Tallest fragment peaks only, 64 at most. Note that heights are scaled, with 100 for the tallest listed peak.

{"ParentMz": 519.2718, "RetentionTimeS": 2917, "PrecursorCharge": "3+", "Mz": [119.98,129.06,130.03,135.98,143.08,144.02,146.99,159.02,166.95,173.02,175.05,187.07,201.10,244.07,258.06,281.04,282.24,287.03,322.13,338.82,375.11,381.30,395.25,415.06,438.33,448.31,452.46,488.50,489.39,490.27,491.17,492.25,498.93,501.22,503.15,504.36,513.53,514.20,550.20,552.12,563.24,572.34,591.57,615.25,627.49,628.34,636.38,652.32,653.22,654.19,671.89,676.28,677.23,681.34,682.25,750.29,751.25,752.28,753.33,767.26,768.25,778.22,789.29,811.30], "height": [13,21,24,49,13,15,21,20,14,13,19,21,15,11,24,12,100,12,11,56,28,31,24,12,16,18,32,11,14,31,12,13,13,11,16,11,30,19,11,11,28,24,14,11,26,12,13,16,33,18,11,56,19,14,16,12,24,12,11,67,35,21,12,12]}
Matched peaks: y(1) 175.05, y(3) 375.11, y(4) 490.27, y(5) 653.22, y(6) 767.26, y(11)^2+ 681.34, b(4) 563.24, b(4)^2+ 282.24, b(5) 676.28, b(5)^2+ 338.82, b(6) 789.29, b(6)^2+ 395.25, b(7)^2+ 452.46, precursor-H2O^3+ 513.53, immonium Y 135.98, y(4) M+1 491.17, y(5) M+1 654.19, b(5) M+1 677.23, y(6) M+1 768.25
Best hit: H(+57.02)RPDLINYDSLR, possible; (+57.02)-HRPDLINYDSLR, unlikely; HRPD(+57.02)LINYDSLR, unlikely
Same sequence; the site is what is uncertain.
Protein: Uncharacterized protein (A0A913WUE9); Protein positions: 182-193; Species: Exaiptasia diaphana

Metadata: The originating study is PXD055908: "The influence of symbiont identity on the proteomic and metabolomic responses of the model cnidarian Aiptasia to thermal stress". The biological material was derived from Exaiptasia diaphana. Sample details: material: host tissue fraction (symbionts removed). Proteolysis was carried out with trypsin. Mass spectrometer: Orbitrap Fusion Lumos. Fragmentation method: HCD. Low-resolution MS/MS; allow 0.5 m/z on fragment masses.